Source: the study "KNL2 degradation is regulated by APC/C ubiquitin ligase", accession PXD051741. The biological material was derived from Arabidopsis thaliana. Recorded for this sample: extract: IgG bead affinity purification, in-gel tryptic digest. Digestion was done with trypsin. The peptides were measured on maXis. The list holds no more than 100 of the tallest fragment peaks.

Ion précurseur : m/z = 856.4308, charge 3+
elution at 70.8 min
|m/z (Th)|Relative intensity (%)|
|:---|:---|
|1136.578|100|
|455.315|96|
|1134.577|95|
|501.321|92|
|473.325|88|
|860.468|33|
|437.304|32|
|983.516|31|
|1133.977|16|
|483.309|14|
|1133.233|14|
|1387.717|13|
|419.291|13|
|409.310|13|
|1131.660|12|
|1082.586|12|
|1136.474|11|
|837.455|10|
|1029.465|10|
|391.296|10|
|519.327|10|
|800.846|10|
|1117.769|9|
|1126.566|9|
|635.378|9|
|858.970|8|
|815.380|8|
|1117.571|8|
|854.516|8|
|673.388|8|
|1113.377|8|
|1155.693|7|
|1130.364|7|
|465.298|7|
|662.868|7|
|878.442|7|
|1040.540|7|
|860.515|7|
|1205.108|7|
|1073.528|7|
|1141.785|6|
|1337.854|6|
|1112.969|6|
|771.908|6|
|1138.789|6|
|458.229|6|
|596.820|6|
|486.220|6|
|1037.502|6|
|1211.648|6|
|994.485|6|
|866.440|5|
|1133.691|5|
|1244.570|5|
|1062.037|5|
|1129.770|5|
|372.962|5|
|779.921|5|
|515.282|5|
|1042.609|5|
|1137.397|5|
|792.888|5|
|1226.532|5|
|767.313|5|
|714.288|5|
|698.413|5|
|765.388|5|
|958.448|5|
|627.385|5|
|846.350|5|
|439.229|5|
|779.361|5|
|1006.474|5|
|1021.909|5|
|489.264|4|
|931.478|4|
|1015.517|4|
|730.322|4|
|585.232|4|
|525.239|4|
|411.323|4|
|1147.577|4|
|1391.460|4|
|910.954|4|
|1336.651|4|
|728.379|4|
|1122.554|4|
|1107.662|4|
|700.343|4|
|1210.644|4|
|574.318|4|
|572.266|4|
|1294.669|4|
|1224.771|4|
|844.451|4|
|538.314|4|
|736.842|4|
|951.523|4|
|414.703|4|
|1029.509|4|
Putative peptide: GMEGLNQAEVGTGLQVFYNLGELK (0.90)
Modified residues: none | Chemical formula: C113H179N29O37S | Error: -1.2 ppm | Bond coverage: 8 of 23 | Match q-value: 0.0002 | Precursor neutral mass: 2566.271 Da | Residues the ladder does not order: G1-L5, N6-Q7, A8-V10, G11-G13, F17-Y18, N19-K24
Peak identities: 673.388 y6, 983.516 y8, 1082.586 y9, 1210.644 y10, 1040.540 y19++, 730.322 b7, 1029.465 b10, 1244.570 b13, 596.820 y10-H2O++, 585.232 b6-NH3, 1226.532 b13-H2O, 1211.648 y10 iso1